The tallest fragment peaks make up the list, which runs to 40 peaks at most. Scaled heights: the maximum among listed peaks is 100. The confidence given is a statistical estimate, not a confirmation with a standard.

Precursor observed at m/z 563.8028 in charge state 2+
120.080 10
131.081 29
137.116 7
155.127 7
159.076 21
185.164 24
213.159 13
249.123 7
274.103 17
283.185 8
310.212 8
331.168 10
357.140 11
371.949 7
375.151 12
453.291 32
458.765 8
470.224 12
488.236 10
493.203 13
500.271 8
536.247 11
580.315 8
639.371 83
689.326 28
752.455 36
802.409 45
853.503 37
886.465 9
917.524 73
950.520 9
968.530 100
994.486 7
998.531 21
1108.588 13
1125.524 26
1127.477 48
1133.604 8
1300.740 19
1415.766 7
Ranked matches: {"SADTLWGIQK(+8.01)": "99%"}
PTMs: a heavy SILAC label on K10
Elemental formula: C44[13C]6H79N11[15N]2O16
Theoretical neutral mass: 1125.5910 Da
Error: +0.1 ppm
Intensity explained: 50%
Bonds covered: 7 of 9
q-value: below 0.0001
Protein: L-lactate dehydrogenase A chain (LDHA, P00338)
Residues: 319-328
Fragment assignments:
155.13 y1 +K(+8.01)
283.19 y2 +Q
453.29 y4 +GI
639.37 y5 +W
752.46 y6 +L
853.50 y7 +T
968.53 y8 +D
159.08 b2 +SA
274.10 b3 +D
375.15 b4 +T
488.24 b5 +L
137.12 y1-H2O
950.52 y8-H2O
357.14 b4-H2O
470.22 b5-H2O
131.08 a2

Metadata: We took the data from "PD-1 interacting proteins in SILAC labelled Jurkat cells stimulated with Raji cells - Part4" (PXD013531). Species: Homo sapiens. Jurkat-PD-1-OST cells mixed with SILAC heavy (Lys8/Arg10) Raji cells plus SEE, lysed in n-dodecyl-β-maltoside, Strep-Tactin affinity purification, trypsin digestion; Orbitrap Fusion Lumos HCD data-dependent acquisition. Sample details: strain: Jurkat T cells with heavy-labelled Raji B cells; material: PD-1-OST affinity-purified complexes from cell lysate; extract: Strep-Tactin affinity purification. Proteins were subjected to digestion with trypsin. Measurements were performed with Orbitrap Fusion Lumos as the instrument. The peak lists were processed by MaxQuant, which moves fragments of known charge to their 1+ m/z.